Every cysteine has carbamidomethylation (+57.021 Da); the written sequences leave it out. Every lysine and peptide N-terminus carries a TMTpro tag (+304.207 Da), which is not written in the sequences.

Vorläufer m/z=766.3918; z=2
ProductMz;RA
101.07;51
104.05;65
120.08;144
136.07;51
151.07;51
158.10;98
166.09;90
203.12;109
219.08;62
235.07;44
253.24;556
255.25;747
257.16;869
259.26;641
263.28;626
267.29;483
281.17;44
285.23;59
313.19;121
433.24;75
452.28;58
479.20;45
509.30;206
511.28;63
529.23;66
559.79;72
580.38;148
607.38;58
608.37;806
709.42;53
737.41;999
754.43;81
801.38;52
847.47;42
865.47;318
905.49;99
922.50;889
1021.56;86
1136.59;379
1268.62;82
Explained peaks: {"b1": 452.28, "b2": 509.30, "b3": 608.37, "b4": 737.41, "b5": 865.47, "b6": 922.50, "b7": 1021.56, "b8": 1136.59, "b5-18": 847.47, "a3": 580.38, "a4": 709.42, "immonium Q": 101.07, "immonium M": 104.05, "immonium F": 120.08}
Leading candidate: FGVEQGVDMVF
Match confidence: very strong
Formula: C64[13C]7H107N13[15N]2O20S | Theoretical neutral mass: 1530.7713 Da | Explained intensity: 44% | Bonds covered: 8 of 10 | Neutral mass: 1530.769 Da | Cleavage: one end was not made by the enzyme

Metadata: The sample under study is from Cricetulus griseus. Conditions of this sample: run type: fraction series; strain: CHO-K1 GS; material: cells; extract: tryptic peptides, high pH reversed-phase fraction; fraction: fraction 2. Proteins were digested with trypsin. Spectrometer: timsTOF Pro.